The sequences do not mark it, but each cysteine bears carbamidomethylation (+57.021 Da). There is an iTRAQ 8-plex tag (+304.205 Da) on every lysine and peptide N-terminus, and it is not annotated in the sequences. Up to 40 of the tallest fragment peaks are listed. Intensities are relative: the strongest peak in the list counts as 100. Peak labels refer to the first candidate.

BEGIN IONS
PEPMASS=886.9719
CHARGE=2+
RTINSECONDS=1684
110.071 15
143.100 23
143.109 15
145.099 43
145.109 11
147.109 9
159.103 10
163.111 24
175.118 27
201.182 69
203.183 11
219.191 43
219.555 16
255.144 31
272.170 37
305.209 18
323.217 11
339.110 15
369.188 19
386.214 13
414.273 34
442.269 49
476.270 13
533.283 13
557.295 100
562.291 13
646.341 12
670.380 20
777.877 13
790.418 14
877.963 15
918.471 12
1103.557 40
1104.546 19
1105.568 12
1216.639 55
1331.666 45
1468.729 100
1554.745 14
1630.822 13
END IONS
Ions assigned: 175.12 y1, 272.17 y2, 386.21 y3, 533.28 y4, 790.42 y7, 918.47 y8, 1103.56 y10, 1216.64 y11, 1331.67 y12, 442.27 b1, 557.30 b2, 670.38 b3, 255.14 y2-NH3, 369.19 y3-NH3, 562.29 b8-H2O 2+, 414.27 a1, 877.96 precursor-H2O 2+, 110.07 H immonium, 305.21 whole tag
Leading candidate: HDIGQQGTVFNPR, 0.99
Precursor mass error: +1.1 ppm | Precursor neutral mass: 1771.929 Da | Residues whose order the peaks leave open: G4-Q5, G7-V9

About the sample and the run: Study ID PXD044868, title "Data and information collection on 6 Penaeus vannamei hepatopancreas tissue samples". The sample under study is from Penaeus vannamei. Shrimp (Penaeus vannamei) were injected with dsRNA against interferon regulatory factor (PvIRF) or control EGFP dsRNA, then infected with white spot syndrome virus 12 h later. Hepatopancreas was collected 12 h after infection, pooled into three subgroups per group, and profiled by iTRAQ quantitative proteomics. Sample details: material: hepatopancreas; treatment: white spot syndrome virus infection; time: 12 h post infection. Digestion was done with trypsin. The mass spectrometer was Q Exactive HF.